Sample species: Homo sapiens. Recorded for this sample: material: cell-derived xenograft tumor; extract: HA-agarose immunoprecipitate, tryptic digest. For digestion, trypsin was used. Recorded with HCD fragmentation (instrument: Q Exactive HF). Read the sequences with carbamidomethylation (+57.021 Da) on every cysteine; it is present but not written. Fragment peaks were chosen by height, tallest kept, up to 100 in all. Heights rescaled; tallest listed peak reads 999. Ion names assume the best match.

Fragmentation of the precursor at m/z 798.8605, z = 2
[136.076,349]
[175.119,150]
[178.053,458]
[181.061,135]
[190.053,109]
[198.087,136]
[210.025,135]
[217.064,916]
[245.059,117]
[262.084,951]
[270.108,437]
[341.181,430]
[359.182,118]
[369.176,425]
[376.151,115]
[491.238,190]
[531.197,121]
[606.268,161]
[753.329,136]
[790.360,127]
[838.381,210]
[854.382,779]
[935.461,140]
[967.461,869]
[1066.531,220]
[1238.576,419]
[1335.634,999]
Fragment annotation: 175.12 (y1 +R), 491.24 (y3 +NW(ox)), 606.27 (y4 +D), 753.33 (y5 +F), 854.38 (y6 +T), 967.46 (y7 +I), 1066.53 (y8 +V), 1238.58 (y10 +GD), 1335.63 (y11 +P), 262.08 (b2 +M(ox)N), 531.20 (b5 +PGD), 359.18 (y2-H2O), 198.09 (b2-CH4SO), 245.06 (b2-NH3), 790.36 (p-NH3(2+)), 270.11 (PGD internal), 369.18 (PGDV internal)
Call: M(ox)NPGDVITFDNW(ox)R
Confidence in the match: moderate, 75%